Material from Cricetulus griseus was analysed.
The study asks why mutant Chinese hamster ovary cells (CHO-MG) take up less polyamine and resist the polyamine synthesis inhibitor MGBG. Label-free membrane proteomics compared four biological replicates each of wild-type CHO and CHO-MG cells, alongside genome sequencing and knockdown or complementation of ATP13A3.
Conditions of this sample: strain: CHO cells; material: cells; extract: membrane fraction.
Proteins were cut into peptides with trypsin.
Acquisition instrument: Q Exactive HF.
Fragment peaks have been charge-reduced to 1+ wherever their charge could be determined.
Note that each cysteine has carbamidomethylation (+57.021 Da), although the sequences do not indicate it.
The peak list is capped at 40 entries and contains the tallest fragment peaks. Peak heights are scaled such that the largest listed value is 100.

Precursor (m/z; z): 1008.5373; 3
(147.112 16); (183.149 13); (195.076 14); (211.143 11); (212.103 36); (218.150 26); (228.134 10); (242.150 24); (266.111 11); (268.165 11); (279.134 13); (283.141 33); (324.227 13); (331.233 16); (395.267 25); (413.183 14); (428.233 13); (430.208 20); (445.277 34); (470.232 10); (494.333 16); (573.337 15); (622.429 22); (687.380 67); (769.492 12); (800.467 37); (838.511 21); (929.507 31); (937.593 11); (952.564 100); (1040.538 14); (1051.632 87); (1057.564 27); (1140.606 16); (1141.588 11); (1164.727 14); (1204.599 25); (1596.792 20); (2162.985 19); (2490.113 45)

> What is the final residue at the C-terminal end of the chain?
K, that is, lysine.

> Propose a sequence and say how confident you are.
  NPAFKPILAVIQAGGDNLM[+15.9949]QEINQNLAK: 99%

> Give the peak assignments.
147.112 = y1+; 183.149 = int(PI-CO); 195.076 = b2-NH3+; 211.143 = int(PI); 212.103 = b2+; 218.150 = y2+; 228.134 = int(NL); 242.150 = int(IQ); 266.111 = b3-NH3+; 283.141 = b3+; 324.227 = int(PIL); 331.233 = y3+; 395.267 = int(PILA); 413.183 = b4-NH3+; 430.208 = b4+; 445.277 = y4+; 494.333 = int(PILAV); 573.337 = y5+; 687.380 = y6+; 800.467 = y7+; 929.507 = y8+; 952.564 = b9+; 1040.538 = y9-NH3+; 1051.632 = b10+; 1057.564 = y9+; 1140.606 = y10-CH4SO+; 1164.727 = b11+; 1204.599 = y10+; 1596.792 = y15-CH4SO+